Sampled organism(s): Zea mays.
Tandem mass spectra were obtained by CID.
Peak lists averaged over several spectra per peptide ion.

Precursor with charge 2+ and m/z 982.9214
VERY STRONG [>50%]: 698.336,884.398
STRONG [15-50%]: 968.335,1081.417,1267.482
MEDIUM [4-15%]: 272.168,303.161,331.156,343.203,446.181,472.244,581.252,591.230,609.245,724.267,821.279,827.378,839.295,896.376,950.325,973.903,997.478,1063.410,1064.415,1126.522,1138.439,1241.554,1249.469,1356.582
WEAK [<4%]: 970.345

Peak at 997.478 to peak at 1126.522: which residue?
Measured gap 129.044 versus residue mass 129.043: a match to glutamate (E).

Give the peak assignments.
272.168  y(2)
343.203  y(3)
472.244  y(4)
698.336  y(6)
827.378  y(7)
884.398  y(8)
997.478  y(9)
1126.522  y(10)
1241.554  y(11)
1356.582  y(12)
331.156  b(4)
446.181  b(5)
609.245  b(6)
724.267  b(7)
839.295  b(8)
968.335  b(9)
1081.417  b(10)
1138.439  b(11)
1267.482  b(12)
591.230  b(6)-H2O
821.279  b(8)-H2O
950.325  b(9)-H2O
1063.410  b(10)-H2O
1249.469  b(12)-H2O
303.161  a(4)
581.252  a(6)
973.903  p-H2O++
1064.415  b(10)-H2O isotope

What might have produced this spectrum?
SSGVDYDDEIGEPEEAPR (prob. 99%)

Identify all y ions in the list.
y2, y3, y4, y6, y7, y8, y9, y10, y11 and y12.

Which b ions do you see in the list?
b4, b5, b6, b7, b8, b9, b10, b11 and b12.

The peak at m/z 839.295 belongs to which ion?
mz=839.295; ion=b(8); description=the first 8 residues (SSGVDYDD), charge 1+